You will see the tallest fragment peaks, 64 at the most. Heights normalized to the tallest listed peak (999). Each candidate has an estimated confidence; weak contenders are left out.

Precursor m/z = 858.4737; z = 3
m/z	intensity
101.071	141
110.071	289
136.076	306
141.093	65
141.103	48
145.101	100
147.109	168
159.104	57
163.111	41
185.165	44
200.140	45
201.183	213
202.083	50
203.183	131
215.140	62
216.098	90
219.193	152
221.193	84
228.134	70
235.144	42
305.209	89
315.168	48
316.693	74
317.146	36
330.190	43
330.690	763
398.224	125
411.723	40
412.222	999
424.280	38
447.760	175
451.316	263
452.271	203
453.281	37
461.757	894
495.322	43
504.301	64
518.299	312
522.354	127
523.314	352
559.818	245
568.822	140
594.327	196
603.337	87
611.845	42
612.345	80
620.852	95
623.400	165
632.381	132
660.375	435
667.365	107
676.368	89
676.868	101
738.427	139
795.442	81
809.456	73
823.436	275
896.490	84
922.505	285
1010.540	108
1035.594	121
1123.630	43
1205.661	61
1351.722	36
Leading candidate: [iTRAQ8plex]-FAHYVITSQVINSADTAK[iTRAQ8plex]
Chance of being right: 99%
Lower-ranked matches: none in contention
Modifications: an iTRAQ 8-plex tag on the N-terminus and an iTRAQ 8-plex tag on K18; Calculated monoisotopic mass: 2572.4111 Da; Precursor mass error: -4.6 ppm; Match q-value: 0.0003; Observed mass: 2572.399 Da; Order not fixed by the main ion series: F1-A2, S8-Q9
Matched peaks:
451.32: y1
522.35: y2
623.40: y3
738.43: y4
809.46: y5
896.49: y6
1010.54: y7
1123.63: y8
611.85: y9^2+
523.31: b2
660.38: b3
330.69: b3^2+
823.44: b4
412.22: b4^2+
922.51: b5
461.76: b5^2+
1035.59: b6
518.30: b6^2+
568.82: b7^2+
1351.72: b9
676.37: b9^2+
559.82: b7-H2O^2+
1205.66: b8-H2O
603.34: b8-H2O^2+
667.37: b9-H2O^2+
424.28: a1
495.32: a2
632.38: a3
795.44: a4
200.14: int. QV-CO
202.08: int. NS
215.14: int. IT
216.10: int. SQ
228.13: int. QV
315.17: int. SQV
317.15: int. TSQ
101.07: Q immonium
110.07: H immonium
136.08: Y immonium
305.21: tag ion
676.87: b9^2+ isotope

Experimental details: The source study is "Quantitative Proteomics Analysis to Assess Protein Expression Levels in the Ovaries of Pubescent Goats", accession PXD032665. Sample organism: Capra hircus. Recorded for this sample: strain: Anhui white goat; material: ovary; itraq mix: prepubertal and pubertal ovaries. The protease here was trypsin. Instrument for these spectra: Q Exactive HF.